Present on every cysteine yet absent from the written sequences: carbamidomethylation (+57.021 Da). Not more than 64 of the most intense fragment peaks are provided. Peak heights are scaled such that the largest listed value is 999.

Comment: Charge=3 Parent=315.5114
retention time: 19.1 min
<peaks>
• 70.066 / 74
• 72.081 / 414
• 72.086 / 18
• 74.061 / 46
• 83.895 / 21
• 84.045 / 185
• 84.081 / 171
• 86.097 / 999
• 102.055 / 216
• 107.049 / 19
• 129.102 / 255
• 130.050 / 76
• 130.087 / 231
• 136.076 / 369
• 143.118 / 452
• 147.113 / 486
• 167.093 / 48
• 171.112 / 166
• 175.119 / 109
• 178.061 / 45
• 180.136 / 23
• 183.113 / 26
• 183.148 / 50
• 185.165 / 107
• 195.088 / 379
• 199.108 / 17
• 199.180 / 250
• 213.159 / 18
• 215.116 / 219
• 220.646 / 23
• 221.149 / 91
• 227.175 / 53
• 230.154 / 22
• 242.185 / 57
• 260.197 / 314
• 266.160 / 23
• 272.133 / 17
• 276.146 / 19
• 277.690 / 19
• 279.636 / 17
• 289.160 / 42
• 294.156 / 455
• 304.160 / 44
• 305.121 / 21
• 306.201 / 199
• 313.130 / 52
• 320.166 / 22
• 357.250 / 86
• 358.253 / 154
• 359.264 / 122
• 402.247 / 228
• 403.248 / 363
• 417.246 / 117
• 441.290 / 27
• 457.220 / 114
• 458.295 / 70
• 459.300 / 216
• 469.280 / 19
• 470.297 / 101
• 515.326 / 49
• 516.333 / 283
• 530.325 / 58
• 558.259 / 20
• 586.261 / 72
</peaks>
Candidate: GHVYEVLK, probability 99%
Monoisotopic mass: 943.5127 Da | Share of listed intensity explained: 58% | Bonds covered: 6 of 7 | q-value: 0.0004 | Species: Psylliodes chrysocephalus
Ions assigned:
<peaks>
• 70.066 / 74 [n/a]
• 72.081 / 414 [immonium V]
• 72.086 / 18 [n/a]
• 74.061 / 46 [y1²⁺]
• 83.895 / 21 [n/a]
• 84.045 / 185 [immonium E-H2O]
• 84.081 / 171 [immonium K-NH3]
• 86.097 / 999 [immonium L/I]
• 102.055 / 216 [immonium E]
• 107.049 / 19 [n/a]
• 129.102 / 255 [y1-H2O]
• 130.050 / 76 [n/a]
• 130.087 / 231 [y1-NH3]
• 136.076 / 369 [immonium Y]
• 143.118 / 452 [n/a]
• 147.113 / 486 [y1]
• 167.093 / 48 [a2]
• 171.112 / 166 [n/a]
• 175.119 / 109 [n/a]
• 178.061 / 45 [n/a]
• 180.136 / 23 [y3²⁺]
• 183.113 / 26 [n/a]
• 183.148 / 50 [n/a]
• 185.165 / 107 [internal VL-CO]
• 195.088 / 379 [b2]
• 199.108 / 17 [n/a]
• 199.180 / 250 [n/a]
• 213.159 / 18 [internal VL]
• 215.116 / 219 [n/a]
• 220.646 / 23 [n/a]
• 221.149 / 91 [n/a]
• 227.175 / 53 [n/a]
• 230.154 / 22 [n/a]
• 242.185 / 57 [y2-H2O]
• 260.197 / 314 [y2]
• 266.160 / 23 [a3]
• 272.133 / 17 [n/a]
• 276.146 / 19 [b3-H2O]
• 277.690 / 19 [n/a]
• 279.636 / 17 [n/a]
• 289.160 / 42 [n/a]
• 294.156 / 455 [b3]
• 304.160 / 44 [n/a]
• 305.121 / 21 [n/a]
• 306.201 / 199 [n/a]
• 313.130 / 52 [n/a]
• 320.166 / 22 [n/a]
• 357.250 / 86 [n/a]
• 358.253 / 154 [n/a]
• 359.264 / 122 [y3]
• 402.247 / 228 [n/a]
• 403.248 / 363 [n/a]
• 417.246 / 117 [n/a]
• 441.290 / 27 [n/a]
• 457.220 / 114 [b4]
• 458.295 / 70 [n/a]
• 459.300 / 216 [n/a]
• 469.280 / 19 [n/a]
• 470.297 / 101 [y4-H2O]
• 515.326 / 49 [n/a]
• 516.333 / 283 [n/a]
• 530.325 / 58 [n/a]
• 558.259 / 20 [n/a]
• 586.261 / 72 [b5]
</peaks>

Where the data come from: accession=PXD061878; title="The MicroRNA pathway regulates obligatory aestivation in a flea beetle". The sample analysed here came from Psylliodes chrysocephalus. Conditions of this sample: material: whole body, adult females (pool of 4). The protease used was trypsin. Fragmentation: HCD; instrument: Q Exactive.